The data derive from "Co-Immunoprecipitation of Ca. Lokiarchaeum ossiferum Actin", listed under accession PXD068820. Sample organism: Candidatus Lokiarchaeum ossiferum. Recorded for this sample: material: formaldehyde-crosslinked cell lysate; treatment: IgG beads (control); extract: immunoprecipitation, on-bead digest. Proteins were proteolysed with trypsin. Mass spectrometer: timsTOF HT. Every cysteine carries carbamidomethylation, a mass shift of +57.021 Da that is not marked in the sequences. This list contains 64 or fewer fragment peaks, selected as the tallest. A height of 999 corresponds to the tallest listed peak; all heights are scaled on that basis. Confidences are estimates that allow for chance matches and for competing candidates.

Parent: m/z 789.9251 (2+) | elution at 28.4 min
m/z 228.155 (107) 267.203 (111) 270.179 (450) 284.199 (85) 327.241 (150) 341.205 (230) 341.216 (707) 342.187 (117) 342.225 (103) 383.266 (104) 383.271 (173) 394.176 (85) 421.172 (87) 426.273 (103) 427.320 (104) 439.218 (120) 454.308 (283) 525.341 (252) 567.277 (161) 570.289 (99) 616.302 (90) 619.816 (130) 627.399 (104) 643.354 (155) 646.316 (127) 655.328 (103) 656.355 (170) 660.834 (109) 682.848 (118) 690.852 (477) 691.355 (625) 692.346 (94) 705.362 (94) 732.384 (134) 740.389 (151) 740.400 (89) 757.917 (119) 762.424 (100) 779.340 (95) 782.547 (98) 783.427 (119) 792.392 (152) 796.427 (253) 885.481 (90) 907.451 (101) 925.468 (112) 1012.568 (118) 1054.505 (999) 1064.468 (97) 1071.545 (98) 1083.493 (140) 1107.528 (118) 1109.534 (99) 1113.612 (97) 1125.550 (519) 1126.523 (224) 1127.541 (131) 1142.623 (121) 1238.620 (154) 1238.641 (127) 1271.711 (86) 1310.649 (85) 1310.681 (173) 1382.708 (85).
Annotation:
  439.218 y3
  567.277 y4
  796.427 y6
  925.468 y7
  1054.505 y8
  1125.550 y9
  1238.620 y10
  619.816 y10^2
  655.328 y11^2
  690.852 y12^2
  740.389 y13^2
  270.179 b3
  341.216 b4
  454.308 b5
  525.341 b6
  783.427 b8
  1012.568 b10
  907.451 y7-H2O
  1107.528 y9-H2O
  421.172 internal QEY
  691.355 y12^2 13C
Putative peptide: VVAAIAEETKQEYK
P(correct): 0.99
PTMs: none | Chemical formula: C70H115N17O24 | Precursor mass error: +3.5 ppm | Matched intensity: 54% | Backbone bonds with an ion: 10 of 13 | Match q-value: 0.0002 | Species: Candidatus Lokiarchaeum | Stretches of unproven order: T9-K10, E12-K14